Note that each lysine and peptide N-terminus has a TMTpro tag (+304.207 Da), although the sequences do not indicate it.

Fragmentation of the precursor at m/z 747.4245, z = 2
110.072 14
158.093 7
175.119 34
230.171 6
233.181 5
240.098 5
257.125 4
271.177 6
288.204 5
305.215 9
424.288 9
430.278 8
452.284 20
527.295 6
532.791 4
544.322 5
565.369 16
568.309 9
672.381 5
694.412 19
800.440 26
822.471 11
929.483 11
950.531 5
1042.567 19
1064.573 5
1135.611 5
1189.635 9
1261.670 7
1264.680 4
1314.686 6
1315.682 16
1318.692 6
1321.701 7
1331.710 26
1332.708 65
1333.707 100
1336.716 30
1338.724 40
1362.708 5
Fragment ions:
mz,ion
175.119,y1 +R
288.204,y2 +L
430.278,y4 +AA
544.322,y5 +N
672.381,y6 +Q
800.440,y7 +Q
929.483,y8 +E
1042.567,y9 +L
452.284,b1 +F
565.369,b2 +L
694.412,b3 +E
822.471,b4 +Q
950.531,b5 +Q
1064.573,b6 +N
1135.611,b7 +A
158.093,y1-NH3
271.177,y2-NH3
527.295,y5-NH3
424.288,a1
257.125,internal NAA
305.215,intact tag
Candidates, best first:
  FLEQQNAALR - almost certain
Modifications: only the fixed ones; Explained intensity: 39%; Bond coverage: 9 of 9; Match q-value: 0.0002; Precursor neutral mass: 1492.834 Da; Order not shown by the fragments: none

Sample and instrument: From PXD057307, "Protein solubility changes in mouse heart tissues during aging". Material from Mus musculus was analysed. Peptides were generated by digestion with trypsin. MS/MS on Q Exactive HF, fragmentation by HCD.